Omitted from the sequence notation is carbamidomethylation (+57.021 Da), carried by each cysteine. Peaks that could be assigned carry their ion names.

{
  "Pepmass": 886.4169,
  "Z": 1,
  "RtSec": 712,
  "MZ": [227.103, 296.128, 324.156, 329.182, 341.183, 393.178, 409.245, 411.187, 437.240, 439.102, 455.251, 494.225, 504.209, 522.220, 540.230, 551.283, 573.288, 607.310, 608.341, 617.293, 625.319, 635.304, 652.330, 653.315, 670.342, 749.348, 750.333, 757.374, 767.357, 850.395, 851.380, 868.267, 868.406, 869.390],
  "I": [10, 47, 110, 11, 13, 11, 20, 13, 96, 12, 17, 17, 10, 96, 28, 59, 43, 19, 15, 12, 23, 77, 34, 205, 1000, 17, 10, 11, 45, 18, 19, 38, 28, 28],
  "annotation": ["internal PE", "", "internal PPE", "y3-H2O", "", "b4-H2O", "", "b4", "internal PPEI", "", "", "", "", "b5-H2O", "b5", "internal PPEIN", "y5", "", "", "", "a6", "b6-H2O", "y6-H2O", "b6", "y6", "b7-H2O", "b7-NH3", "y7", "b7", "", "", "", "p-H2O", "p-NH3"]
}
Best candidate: ESPPEINT
Posterior probability: 99%
Molecular formula: C37H59N9O16
Calculated monoisotopic mass: 885.4080 Da
Precursor error: +1.9 ppm
Matched intensity: 88%
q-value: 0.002
Protein match: Kappa-casein (CSN3, P02668)
Position in protein: 175-182
Neutral mass: 885.410 Da
Order not fixed by the main ion series: none

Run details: Derived from Homo sapiens. Conditions of this sample: strain: A375; material: melanoma cells; extract: MHC class I immunopeptides (mild acid elution); method: Orbitrap Astral, data dependent acquisition. No protease was used to prepare these peptides. Tandem mass spectra were obtained by HCD.